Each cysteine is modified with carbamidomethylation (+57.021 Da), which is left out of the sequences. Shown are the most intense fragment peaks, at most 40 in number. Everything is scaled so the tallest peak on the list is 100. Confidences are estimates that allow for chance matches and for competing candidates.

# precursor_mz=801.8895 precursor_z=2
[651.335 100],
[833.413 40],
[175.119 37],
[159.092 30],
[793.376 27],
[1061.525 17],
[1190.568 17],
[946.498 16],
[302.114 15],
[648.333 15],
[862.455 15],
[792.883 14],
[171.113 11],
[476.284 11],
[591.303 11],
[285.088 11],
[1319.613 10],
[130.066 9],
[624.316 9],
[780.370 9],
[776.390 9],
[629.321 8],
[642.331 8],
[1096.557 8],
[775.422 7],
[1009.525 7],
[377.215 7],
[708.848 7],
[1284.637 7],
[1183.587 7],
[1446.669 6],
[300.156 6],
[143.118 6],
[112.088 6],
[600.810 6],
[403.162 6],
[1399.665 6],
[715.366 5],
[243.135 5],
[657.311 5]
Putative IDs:
* WDTSSFSAINYRR 90%
Modified residues: none; Elemental formula: C71H103N21O22; Theoretical neutral mass: 1601.7587 Da; Precursor mass error: +3.6 ppm; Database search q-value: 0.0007; Species: Candidatus Nitrospira; Neutral mass: 1601.764 Da
Peak assignments: 112.088: imm(R-NH3), 159.092: imm(W), 175.119: y1, 302.114: b2, 403.162: b3, 591.303: y4-NH3, 600.810: y10^2+, 642.331: y11-H2O^2+, 651.335: y11^2+, 708.848: y12^2+, 775.422: y6-NH3, 792.883: precursor-H2O^2+, 793.376: precursor-NH3^2+, 862.455: y7-NH3, 1009.525: y8-NH3, 1096.557: y9-NH3, 1183.587: y10-NH3, 1284.637: y11-NH3, 1399.665: y12-NH3

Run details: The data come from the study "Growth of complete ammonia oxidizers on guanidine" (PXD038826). Sample species: Candidatus Nitrospira inopinata. Peptides were generated by digestion with trypsin. Instrument: Q Exactive HF; fragmentation: HCD.